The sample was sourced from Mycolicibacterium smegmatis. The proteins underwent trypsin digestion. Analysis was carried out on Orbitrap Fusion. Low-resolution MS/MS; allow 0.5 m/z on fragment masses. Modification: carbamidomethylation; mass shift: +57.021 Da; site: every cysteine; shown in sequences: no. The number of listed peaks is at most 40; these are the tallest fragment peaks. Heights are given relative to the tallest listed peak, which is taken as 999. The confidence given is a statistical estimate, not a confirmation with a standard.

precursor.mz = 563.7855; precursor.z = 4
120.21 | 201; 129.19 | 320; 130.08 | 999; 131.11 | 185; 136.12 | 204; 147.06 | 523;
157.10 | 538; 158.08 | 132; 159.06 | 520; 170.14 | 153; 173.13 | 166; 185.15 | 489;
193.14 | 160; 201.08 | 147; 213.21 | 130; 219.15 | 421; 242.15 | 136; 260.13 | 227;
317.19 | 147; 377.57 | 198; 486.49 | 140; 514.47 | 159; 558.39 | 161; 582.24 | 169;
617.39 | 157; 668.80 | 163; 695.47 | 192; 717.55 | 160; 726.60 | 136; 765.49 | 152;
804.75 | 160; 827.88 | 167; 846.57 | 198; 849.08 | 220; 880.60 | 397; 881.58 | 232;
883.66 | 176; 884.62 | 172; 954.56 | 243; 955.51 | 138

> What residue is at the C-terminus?
Lysine (K).

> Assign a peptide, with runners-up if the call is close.
IASAM(+15.99)AHDEGWLAEHMLILK, confident, 99%

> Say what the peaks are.
147.06 [y1], 260.13 [y2], 486.49 [y4], 617.39 [y5], 883.66 [y7], 954.56 [y8], 846.57 [y14++], 185.15 [b2], 129.19 [y1-H2O], 242.15 [y2-H2O], 157.10 [a2], 159.06 [imm W]